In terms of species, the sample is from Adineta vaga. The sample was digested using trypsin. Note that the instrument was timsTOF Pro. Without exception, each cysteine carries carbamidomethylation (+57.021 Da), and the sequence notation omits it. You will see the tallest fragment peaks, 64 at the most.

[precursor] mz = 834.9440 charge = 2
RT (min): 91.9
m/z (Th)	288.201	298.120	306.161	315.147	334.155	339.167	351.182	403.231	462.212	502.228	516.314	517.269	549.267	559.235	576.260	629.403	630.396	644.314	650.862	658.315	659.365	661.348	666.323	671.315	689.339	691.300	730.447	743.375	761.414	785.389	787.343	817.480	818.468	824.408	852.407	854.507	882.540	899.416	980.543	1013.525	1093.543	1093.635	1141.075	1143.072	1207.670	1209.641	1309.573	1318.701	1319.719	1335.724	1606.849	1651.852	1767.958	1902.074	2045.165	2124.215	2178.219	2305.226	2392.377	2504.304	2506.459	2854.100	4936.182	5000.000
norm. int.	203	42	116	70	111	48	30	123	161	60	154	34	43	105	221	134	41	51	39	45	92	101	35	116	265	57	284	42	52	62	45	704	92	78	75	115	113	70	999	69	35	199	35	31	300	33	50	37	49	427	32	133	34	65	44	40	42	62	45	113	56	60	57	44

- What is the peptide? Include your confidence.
  1. FWQNLYSTLIDLR [0.99]

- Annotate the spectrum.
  [(288.201, "y2"), (403.231, "y3"), (516.314, "y4"), (629.403, "y5"), (730.447, "y6"), (817.480, "y7"), (980.543, "y8"), (1093.635, "y9"), (1207.670, "y10"), (1335.724, "y11"), (761.414, "y12²⁺"), (334.155, "b2"), (462.212, "b3"), (576.260, "b4"), (689.339, "b5"), (852.407, "b6"), (1318.701, "y11-NH3"), (659.365, "y11-H2O²⁺"), (559.235, "b4-NH3"), (306.161, "a2"), (661.348, "a5"), (824.408, "a6"), (315.147, "internal WQ")]